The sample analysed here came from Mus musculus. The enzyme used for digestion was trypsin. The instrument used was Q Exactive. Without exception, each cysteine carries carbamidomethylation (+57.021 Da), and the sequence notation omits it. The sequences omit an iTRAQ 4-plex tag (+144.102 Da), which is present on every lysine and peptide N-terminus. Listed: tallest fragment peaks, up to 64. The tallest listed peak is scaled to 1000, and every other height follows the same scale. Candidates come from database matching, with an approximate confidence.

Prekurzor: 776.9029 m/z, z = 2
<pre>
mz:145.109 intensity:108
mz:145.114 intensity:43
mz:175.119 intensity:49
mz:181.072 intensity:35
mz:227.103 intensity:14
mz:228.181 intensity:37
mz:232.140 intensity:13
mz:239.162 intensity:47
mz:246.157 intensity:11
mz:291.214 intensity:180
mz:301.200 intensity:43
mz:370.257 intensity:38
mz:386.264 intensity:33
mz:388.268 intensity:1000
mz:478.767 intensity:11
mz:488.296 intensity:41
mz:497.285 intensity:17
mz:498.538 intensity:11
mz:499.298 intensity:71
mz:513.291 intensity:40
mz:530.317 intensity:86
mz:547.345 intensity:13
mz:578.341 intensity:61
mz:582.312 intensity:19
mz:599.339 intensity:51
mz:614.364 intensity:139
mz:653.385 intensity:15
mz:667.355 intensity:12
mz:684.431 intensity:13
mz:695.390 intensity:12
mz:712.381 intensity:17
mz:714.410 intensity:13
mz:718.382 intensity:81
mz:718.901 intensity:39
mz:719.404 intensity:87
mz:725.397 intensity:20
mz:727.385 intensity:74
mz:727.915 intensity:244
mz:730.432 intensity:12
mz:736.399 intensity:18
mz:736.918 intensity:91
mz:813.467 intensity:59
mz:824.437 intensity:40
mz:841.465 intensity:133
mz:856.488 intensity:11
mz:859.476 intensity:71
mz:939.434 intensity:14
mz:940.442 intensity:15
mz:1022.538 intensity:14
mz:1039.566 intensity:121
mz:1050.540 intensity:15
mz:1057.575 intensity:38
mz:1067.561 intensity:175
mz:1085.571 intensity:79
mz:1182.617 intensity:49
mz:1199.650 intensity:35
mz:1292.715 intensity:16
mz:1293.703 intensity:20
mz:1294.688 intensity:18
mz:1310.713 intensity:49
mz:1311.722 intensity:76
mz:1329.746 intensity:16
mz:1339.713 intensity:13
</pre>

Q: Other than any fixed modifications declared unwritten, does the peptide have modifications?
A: Yes, record phosphorylation on S4.

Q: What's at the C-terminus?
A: K, that is, lysine.

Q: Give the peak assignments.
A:
mz,ion
291.214,y1
388.268,y2
614.364,y4
856.488,y6
246.157,b1
530.317,b3
939.434,b6
370.257,y2-H2O
499.298,y3-H2O
725.397,y5-H2O
513.291,b3-NH3
599.339,b4-H3PO4
841.465,b6-H3PO4
1067.561,b8-H3PO4
727.915,prec-H3PO4(2+)
227.103,int(EP)
145.109,cleaved tag
940.442,b6 13C

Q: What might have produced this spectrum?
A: TQRS(ph)LEPEPK
Match confidence: firm, 99%
Could also be: none found